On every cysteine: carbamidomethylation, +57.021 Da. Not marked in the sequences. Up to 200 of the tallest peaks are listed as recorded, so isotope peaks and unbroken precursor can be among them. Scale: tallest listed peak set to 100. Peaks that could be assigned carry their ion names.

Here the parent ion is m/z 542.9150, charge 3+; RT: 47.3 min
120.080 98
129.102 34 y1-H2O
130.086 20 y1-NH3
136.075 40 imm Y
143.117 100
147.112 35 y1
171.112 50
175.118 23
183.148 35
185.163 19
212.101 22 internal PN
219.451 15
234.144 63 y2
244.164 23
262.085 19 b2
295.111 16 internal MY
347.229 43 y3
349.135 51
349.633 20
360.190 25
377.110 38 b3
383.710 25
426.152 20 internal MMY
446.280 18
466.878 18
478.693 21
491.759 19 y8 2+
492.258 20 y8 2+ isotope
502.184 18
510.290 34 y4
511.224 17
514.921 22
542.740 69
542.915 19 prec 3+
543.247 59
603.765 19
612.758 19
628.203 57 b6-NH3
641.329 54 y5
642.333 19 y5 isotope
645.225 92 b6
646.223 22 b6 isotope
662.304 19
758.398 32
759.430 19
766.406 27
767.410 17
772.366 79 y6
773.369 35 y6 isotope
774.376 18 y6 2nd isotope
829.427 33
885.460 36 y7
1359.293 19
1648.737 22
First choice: TCDPNGPLMMYISK
Confidence in the match: 99%
Modifications: only the fixed ones | Precursor mass error: -1.2 ppm | Bonds covered: 10 of 13 | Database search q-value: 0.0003 | From protein: Elongation factor 2 (eef-2, P29691) | Residues: 381-394 | Measured neutral mass: 1625.723 Da | Order not shown by the fragments: T1-C2, P4-G6

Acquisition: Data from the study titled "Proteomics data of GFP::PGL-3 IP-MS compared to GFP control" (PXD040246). The biological source of the sample is Caenorhabditis elegans. Sample details: material: embryos; treatment: heat stress (26 °C); extract: GFP-Trap immunoprecipitation. Digested with trypsin. Peptides were fragmented with HCD and the spectra were recorded on Orbitrap Exploris 480.